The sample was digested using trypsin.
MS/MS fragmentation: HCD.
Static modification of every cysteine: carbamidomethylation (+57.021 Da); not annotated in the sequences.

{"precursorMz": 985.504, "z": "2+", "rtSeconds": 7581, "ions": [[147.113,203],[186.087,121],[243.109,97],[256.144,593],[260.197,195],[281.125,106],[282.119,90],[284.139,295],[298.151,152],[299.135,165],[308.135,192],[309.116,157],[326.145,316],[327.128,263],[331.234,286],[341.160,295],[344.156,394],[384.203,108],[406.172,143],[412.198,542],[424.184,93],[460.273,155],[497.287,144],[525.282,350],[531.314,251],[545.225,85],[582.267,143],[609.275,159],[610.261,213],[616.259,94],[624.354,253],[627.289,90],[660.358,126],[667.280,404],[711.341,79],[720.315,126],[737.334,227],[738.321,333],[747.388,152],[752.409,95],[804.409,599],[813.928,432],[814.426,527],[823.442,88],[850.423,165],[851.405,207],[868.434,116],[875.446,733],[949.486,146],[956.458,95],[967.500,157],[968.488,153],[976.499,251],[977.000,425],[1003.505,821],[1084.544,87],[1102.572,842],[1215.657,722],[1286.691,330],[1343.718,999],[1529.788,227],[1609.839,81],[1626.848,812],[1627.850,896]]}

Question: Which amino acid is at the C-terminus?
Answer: K, that is, lysine.

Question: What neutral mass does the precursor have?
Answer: First m/z − 1.00728, then × 2: 1968.993 Da.

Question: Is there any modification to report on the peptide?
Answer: No, none.

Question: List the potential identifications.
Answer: QGGTPWGALVQAGSEAEALK
Match probability: 99%

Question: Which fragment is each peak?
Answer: 147.113 y(1) | 260.197 y(2) | 331.234 y(3) | 460.273 y(4) | 531.314 y(5) | 660.358 y(6) | 747.388 y(7) | 804.409 y(8) | 875.446 y(9) | 1003.505 y(10) | 1102.572 y(11) | 1215.657 y(12) | 1286.691 y(13) | 1343.718 y(14) | 1529.788 y(15) | 1626.848 y(16) | 813.928 y(16) 2+ | 186.087 b(2) | 243.109 b(3) | 344.156 b(4) | 627.289 b(6) | 868.434 b(9) | 967.500 b(10) | 326.145 b(4)-H2O | 327.128 b(4)-NH3 | 424.184 b(5)-NH3 | 609.275 b(6)-H2O | 610.261 b(6)-NH3 | 667.280 b(7)-NH3 | 737.334 b(8)-H2O | 738.321 b(8)-NH3 | 850.423 b(9)-H2O | 851.405 b(9)-NH3 | 949.486 b(10)-H2O | 976.499 parent-H2O 2+ | 256.144 PW-CO internal | 284.139 PW internal | 341.160 PWG internal | 412.198 PWGA internal | 525.282 PWGAL internal | 624.354 PWGALV internal | 814.426 y(16) 2+ isotope | 977.000 parent-H2O 2+ isotope | 1627.850 y(16) isotope

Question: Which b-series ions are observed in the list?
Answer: b2, b3, b4, b6, b9 and b10.

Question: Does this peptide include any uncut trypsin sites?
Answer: None.